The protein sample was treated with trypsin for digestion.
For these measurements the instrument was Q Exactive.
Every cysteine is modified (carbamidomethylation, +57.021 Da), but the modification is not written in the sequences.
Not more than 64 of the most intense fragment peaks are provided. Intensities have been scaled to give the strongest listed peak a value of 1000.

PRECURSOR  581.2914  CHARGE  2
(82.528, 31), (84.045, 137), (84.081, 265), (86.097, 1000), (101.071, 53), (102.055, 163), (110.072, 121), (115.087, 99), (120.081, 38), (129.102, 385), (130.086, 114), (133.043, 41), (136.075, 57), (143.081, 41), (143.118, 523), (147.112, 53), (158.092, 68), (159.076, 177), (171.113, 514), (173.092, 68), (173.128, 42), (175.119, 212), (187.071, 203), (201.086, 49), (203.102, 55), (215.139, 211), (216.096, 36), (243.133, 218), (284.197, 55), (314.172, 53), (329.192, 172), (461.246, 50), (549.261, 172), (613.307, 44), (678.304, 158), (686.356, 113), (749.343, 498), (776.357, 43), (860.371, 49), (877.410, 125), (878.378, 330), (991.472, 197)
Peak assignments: 175.119 y1, 549.261 y5, 678.304 y6, 749.343 y7, 878.378 y8, 991.472 y9, 171.113 b2, 284.197 b3, 158.092 y1-NH3, 860.371 y8-H2O, 143.118 a2, 159.076 int. SA, 173.092 int. EA-CO, 201.086 int. EA, 215.139 int. IE-CO, 243.133 int. IE, 314.172 int. IEA, 84.045 E-H2O immonium, 86.097 L/I immonium, 102.055 E immonium
Peptide: AVIEAESSAER
P(correct): 0.99
PTMs: none
Chemical formula: C47H80N14O20
Calculated mass: 1160.5673 Da
Precursor error: +0.8 ppm
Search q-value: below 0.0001